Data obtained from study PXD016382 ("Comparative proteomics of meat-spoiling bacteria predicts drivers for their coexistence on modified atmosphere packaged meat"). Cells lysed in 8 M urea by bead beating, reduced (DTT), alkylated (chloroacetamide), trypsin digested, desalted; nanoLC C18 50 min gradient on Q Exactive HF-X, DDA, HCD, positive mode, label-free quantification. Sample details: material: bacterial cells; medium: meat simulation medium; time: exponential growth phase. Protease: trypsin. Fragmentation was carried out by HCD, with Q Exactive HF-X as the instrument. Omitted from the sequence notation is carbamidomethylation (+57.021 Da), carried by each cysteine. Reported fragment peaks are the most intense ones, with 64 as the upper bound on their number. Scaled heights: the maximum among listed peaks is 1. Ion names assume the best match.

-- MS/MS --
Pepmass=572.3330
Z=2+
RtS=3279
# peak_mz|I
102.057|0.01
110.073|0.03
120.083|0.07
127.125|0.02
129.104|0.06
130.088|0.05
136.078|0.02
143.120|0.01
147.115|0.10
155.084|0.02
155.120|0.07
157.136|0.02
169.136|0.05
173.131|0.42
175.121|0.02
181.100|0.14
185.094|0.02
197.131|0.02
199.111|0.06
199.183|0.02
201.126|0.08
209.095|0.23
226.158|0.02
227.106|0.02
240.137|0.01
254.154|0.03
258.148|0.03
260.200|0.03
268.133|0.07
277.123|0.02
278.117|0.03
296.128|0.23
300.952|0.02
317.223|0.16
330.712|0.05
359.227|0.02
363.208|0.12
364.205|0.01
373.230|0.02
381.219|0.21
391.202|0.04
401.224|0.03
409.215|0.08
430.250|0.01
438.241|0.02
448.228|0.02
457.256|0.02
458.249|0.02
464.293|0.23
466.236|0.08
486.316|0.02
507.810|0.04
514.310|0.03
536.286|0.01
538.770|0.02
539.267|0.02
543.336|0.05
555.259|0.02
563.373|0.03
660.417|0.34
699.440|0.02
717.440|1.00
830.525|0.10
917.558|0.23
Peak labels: y1 = 147.115, y2 = 260.200, y3 = 317.223, y4 = 464.293, y6 = 660.417, y6^2 = 330.712, y7 = 717.440, y7^2 = 359.227, y8 = 830.525, y9 = 917.558, y10^2 = 507.810, b2 = 227.106, y1-18 = 129.104, y1-17 = 130.088, b2-18 = 209.095, b3-18 = 296.128, b4-18 = 409.215, b5-18 = 466.236, a1 = 102.057, a2 = 199.111, int(GP) = 155.084, int(PV-28) = 169.136, int(SL-28) = 173.131, int(PS) = 185.094, int(PV) = 197.131, int(SL) = 201.126, int(SLG-18) = 240.137, int(GPV) = 254.154, int(SLG) = 258.148, int(GPVF) = 401.224, int(PVFGL) = 514.310, F immonium = 120.083
Top hit: EPSLGPVFGLK
Match probability: 99%
Other contenders: nothing close
Modifications: none
Monoisotopic mass: 1142.6336 Da
Matched intensity: 77%
Cleavages seen: 9 of 10
From protein: Formate--tetrahydrofolate ligase (fhs, A0A2X0RNJ5)
Position in protein: 97-107
Taxon: Brochothrix thermosphacta
Neutral mass: 1142.651 Da
Order taken from the database: P6-V7